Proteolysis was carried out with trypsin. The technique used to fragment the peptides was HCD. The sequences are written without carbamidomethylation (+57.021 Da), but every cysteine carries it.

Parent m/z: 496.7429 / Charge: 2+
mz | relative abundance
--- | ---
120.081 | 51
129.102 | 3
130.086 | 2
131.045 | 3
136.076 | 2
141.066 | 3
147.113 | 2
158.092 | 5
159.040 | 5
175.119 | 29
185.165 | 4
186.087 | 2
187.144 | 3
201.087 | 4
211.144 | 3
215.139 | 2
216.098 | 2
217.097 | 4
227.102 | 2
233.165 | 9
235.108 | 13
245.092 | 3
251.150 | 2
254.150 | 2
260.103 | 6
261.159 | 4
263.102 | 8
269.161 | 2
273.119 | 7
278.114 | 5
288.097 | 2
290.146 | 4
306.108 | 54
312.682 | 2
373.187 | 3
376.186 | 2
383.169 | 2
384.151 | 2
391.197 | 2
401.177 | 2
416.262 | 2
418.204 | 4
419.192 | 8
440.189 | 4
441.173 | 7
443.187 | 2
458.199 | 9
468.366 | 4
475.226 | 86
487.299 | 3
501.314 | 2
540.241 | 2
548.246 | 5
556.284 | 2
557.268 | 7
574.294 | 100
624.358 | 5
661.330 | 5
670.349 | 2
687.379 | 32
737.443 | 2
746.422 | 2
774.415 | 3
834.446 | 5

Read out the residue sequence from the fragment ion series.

In neutral form, the 2+ precursor at m/z 496.7429 has a mass of 991.471 Da.

y-ion series, C-terminus onward, starting at 19.018 (water plus a proton):
y1 175.119: +156.101 = R
y2 290.146: +115.027 = D
y3 418.204: +128.058 = Q
y4 475.226: +57.022 = G
y5 574.294: +99.068 = V
y6 687.379: +113.085 = L/I
y7 834.446: +147.067 = F
MH+ exceeds the last y ion by 158.03, corresponding to D with the terminal +43.01

b ions: N-terminus first, starting mass one proton (1.007):
b1 159.040: +158.033 = D with the terminal +43.01
b2 306.108: +147.068 = F
b3 419.192: +113.084 = L/I

[+43.0058]-DFLVGQDR, calculated mass 991.472 Da, is the peptide that was matched. These steps cannot tell L from I.

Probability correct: 0.99
Peak labels: y1 175.119; y2 290.146; y3 418.204; y4 475.226; y5 574.294; y6 687.379; y7 834.446; b1 159.040; b2 306.108; b3 419.192; y1-NH3 158.092; y2-NH3 273.119; y4-NH3 458.199; y5-H2O 556.284; y6-NH3 670.349; b2-H2O 288.097; b5-H2O 557.268; a1 131.045; a2 278.114; a3 391.197; internal GQ 186.087; internal FL-CO 233.165; internal FL 261.159; imm(F) 120.081